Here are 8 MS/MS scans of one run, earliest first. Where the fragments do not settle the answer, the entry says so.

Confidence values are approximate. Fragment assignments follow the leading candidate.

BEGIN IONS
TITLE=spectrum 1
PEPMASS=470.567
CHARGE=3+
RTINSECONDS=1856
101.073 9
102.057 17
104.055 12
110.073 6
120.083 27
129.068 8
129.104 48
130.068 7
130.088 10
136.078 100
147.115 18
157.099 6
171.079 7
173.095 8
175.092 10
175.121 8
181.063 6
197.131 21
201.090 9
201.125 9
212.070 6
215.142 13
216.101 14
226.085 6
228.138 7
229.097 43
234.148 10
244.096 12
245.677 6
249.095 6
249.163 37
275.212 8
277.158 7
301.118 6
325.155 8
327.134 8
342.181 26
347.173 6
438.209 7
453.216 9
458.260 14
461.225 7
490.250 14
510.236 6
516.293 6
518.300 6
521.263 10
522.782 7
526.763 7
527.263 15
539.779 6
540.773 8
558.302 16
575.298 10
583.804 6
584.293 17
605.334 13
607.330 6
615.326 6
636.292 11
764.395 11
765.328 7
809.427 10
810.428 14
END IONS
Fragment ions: none made
Match: unassigned

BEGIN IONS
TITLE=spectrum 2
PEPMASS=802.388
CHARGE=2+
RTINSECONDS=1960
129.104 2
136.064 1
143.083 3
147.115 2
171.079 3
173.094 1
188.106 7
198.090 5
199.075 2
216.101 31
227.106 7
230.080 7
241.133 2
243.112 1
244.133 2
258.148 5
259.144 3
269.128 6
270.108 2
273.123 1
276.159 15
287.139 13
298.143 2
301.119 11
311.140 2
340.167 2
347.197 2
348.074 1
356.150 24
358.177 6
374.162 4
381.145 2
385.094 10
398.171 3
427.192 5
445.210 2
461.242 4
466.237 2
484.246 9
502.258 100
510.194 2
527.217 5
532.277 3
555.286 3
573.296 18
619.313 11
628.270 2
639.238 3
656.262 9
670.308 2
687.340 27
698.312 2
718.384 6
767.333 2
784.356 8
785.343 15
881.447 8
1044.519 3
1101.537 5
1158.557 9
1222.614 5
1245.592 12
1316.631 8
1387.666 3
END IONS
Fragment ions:
129.104	y1-H2O
147.115	y1
188.106	a2
198.090	b2-H2O
199.075	b2-NH3
216.101	b2
244.133	int. TAA
258.148	y2-H2O
259.144	a3
269.128	b3-H2O
273.123	int. SAN
276.159	y2
287.139	b3
340.167	b4-H2O
347.197	y3
358.177	b4
445.210	b5
461.242	y4
532.277	y5
619.313	y6
718.384	y7
881.447	y8
1044.519	y9
1101.537	y10
1158.557	y11
1245.592	y12
1316.631	y13
1387.666	y14
Match: NTAASGGYYVSANAEK as its M+1 isotope - confident, 99%
Explained intensity: 37%; Organism: Carnobacterium divergens

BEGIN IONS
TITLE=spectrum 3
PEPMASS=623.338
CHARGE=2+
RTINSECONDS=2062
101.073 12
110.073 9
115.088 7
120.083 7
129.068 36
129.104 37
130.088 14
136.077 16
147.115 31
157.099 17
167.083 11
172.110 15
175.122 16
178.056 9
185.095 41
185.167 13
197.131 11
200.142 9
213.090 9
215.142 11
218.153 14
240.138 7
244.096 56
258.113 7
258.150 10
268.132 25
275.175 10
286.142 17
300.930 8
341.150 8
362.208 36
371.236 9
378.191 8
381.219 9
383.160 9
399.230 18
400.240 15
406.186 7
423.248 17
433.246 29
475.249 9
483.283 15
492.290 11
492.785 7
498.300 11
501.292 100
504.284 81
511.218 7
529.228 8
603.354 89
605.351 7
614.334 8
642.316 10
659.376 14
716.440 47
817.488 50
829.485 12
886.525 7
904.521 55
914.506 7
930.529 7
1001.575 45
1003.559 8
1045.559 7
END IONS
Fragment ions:
101.073	a2
129.068	b2
129.104	y1-H2O
130.088	y1-NH3
147.115	y1
157.099	int. PS-CO
167.083	int. PS-H2O
185.095	int. PS
197.131	int. TL-H2O
213.090	int. DP
215.142	int. TL
244.096	b3
258.150	y2-NH3
268.132	int. PST-H2O
275.175	y2
286.142	int. PST
341.150	b4
362.208	y3
399.230	int. PSTL
400.240	y8-H2O²⁺
433.246	y4
492.290	y10-H2O²⁺
498.300	int. PSTLV
501.292	y10²⁺
504.284	y5
511.218	b6-H2O
529.228	b6
603.354	y6
642.316	b7
716.440	y7
817.488	y8
904.521	y9
1001.575	y10
Match: AGDPSTLVAASQK as its M+1 isotope - confident, 99%
Explained intensity: 76%; Organism: Carnobacterium divergens

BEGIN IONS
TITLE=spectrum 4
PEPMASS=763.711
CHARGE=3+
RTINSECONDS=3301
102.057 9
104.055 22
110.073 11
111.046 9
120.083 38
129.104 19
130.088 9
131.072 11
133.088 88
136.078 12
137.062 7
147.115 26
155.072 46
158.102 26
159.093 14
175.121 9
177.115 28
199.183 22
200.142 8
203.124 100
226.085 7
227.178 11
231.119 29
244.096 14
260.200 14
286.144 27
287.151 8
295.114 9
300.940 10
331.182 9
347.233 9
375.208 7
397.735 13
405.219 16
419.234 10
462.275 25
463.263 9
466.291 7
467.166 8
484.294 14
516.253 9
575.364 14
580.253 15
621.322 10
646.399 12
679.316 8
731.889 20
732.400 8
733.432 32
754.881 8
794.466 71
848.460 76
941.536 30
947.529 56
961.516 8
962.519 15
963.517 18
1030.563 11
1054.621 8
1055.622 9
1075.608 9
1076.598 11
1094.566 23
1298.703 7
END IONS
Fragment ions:
102.057	imm(E)
104.055	imm(M)
110.073	imm(H)
120.083	imm(F)
129.104	y1-H2O
130.088	y1-NH3
147.115	y1
159.093	imm(W)
203.124	a2
231.119	b2
260.200	y2
347.233	y3
397.735	y7²⁺
484.294	y4
794.466	y7
941.536	y8
1054.621	y9
1055.622	y9 iso1
Match: MVSNENEWNELFPNVHSLK as its M+2 isotope - leaning, 80%; MVSNENEWN[Deamidated]ELFPNVHSLK as its M+1 isotope - doubtful, 10%
A deamidated peptide is hard to tell from a heavier isotope of the unmodified one.

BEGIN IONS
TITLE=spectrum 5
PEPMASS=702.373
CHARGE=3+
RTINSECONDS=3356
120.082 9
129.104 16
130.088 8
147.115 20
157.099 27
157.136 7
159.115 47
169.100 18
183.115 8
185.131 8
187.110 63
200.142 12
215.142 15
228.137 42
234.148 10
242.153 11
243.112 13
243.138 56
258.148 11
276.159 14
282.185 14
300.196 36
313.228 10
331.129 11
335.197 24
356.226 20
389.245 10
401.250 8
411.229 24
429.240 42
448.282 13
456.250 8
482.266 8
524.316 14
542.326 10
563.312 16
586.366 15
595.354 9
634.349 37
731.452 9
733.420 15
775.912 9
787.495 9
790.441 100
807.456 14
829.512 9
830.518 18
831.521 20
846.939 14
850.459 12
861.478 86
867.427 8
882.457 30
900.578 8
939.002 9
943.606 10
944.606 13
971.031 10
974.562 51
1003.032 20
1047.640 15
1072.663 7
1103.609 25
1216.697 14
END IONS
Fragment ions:
129.104	a2
130.088	y1-NH3
147.115	y1
157.099	b2
200.142	a3
228.137	b3
258.148	y2-H2O
276.159	y2
846.939	y14²⁺
850.459	y15-CH4SO²⁺
867.427	y7
882.457	y15²⁺
939.002	y16²⁺
971.031	y18-CH4SO²⁺
1003.032	y18²⁺
Match: VGALANVVRDEITTM[Oxidation]LEEK as its M+1 isotope - fairly confident, 90%
Explained intensity: 20%; Organism: Carnobacterium divergens

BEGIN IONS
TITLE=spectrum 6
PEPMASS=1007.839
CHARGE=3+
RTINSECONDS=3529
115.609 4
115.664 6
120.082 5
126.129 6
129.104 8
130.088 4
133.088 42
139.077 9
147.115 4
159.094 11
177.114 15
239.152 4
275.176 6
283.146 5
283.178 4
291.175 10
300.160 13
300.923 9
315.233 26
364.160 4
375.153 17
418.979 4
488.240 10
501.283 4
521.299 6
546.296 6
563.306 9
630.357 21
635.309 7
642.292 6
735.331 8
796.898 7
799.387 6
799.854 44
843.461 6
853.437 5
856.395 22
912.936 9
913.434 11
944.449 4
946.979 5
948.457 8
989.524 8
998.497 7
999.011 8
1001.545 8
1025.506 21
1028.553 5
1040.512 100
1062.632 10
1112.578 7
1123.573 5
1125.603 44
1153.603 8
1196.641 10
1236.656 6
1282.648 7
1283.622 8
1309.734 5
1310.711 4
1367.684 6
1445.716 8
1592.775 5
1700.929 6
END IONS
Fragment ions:
120.082	imm(F)
129.104	y1-H2O
130.088	y1-NH3
147.115	y1
159.094	imm(W)
283.146	int. APN
488.240	int. HVNH
563.306	y12²⁺
630.357	y6
642.292	b12²⁺
735.331	b13²⁺
799.854	b14²⁺
843.461	y9
856.395	b15²⁺
912.936	b16²⁺
913.434	b16²⁺ iso1
948.457	b17²⁺
1028.553	y11
1125.603	y12
1196.641	y13
1309.734	y14
Match: NN[Deamidated]GGGHVNHTFFWEILAPNAGGVPTGEVK as its M+1 isotope - leaning, 75%; N[Deamidated]NGGGHVNHTFFWEILAPNAGGVPTGEVK as its M+1 isotope - doubtful, 10%; NNGGGHVN[Deamidated]HTFFWEILAPNAGGVPTGEVK as its M+1 isotope - doubtful, 5%

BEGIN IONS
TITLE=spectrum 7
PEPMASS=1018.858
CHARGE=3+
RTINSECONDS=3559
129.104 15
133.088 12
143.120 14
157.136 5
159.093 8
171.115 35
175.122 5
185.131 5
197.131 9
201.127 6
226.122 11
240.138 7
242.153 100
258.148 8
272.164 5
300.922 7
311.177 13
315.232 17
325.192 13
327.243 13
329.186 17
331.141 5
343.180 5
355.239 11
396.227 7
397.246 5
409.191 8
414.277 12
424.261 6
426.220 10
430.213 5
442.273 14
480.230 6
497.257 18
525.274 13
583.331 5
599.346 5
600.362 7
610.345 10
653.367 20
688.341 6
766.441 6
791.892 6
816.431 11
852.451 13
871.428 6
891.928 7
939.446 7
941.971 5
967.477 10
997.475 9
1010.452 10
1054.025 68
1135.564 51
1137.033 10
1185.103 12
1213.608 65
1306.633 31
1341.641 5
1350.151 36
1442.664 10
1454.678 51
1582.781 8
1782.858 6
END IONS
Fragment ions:
143.120	a2
157.136	int. LA-CO
159.093	imm(W)
171.115	b2
175.122	y1
185.131	int. LA
201.127	int. LS
226.122	int. PQ
240.138	int. EK-H2O
242.153	b3
258.148	int. EK
272.164	int. ALS
311.177	int. AEK-H2O
325.192	int. PQV
327.243	a4
329.186	int. AEK
343.180	int. WGV
355.239	b4
396.227	int. PQVA
414.277	a5
424.261	b5-H2O
430.213	int. SWGV
442.273	b5
525.274	int. PQVAE
610.345	b6-H2O
653.367	int. PQVAEK
766.441	b8-H2O
791.892	y14²⁺
852.451	y7
891.928	y16²⁺
967.477	y8
1054.025	y19²⁺
1135.564	y20²⁺
1185.103	y21²⁺
1213.608	y22²⁺
1306.633	y23²⁺
1341.641	y24-NH3²⁺
1350.151	y24²⁺
1454.678	y13
1582.781	y14
1782.858	y16
Match: GLALSWGVYPQVAEKPSSTDDMFNLATR as its M+1 isotope - fairly confident, 90%
Explained intensity: 78%; Organism: Carnobacterium divergens

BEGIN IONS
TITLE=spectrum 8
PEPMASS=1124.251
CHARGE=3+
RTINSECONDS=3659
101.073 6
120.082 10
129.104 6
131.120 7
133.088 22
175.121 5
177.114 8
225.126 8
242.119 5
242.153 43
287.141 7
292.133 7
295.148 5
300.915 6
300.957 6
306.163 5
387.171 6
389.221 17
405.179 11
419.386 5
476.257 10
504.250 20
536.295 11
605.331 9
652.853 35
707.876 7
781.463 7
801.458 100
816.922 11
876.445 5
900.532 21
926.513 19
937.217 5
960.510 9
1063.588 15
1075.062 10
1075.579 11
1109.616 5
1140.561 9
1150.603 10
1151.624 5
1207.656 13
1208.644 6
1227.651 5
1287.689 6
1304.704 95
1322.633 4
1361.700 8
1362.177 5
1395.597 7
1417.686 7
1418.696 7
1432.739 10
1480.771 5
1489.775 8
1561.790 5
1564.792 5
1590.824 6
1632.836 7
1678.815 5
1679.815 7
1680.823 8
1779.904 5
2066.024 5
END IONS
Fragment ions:
101.073	imm(Q)
120.082	imm(F)
175.121	y1
225.126	b2-NH3
242.153	b2
295.148	int. FF
389.221	b3
405.179	int. PGSY
476.257	int. FLSQ
504.250	int. PGSYV
536.295	b4
605.331	y5
652.853	y12²⁺
707.876	b12-H2O²⁺
801.458	y7
816.922	b14²⁺
900.532	y8
960.510	b8-H2O
1063.588	y9
1150.603	y10
1207.656	y11
1287.689	y12-NH3
1304.704	y12
1361.700	b11
1432.739	b12
1489.775	y14
1561.790	b13
1564.792	y28²⁺
1590.824	y15
1632.836	b14
1779.904	b15
2066.024	b18
Match: IQFFLSQNFHVAEAFTGQPGSYVPVSETIR as its M+1 isotope - confident, 99%
Explained intensity: 70%; Organism: Carnobacterium divergens

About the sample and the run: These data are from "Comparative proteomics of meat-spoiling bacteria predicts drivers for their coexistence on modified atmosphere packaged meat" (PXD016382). Experimental condition: material: bacterial cells; medium: meat simulation medium; time: exponential growth phase. Protease: trypsin. The fragmentation method was HCD, and the measurements were made on Q Exactive HF-X.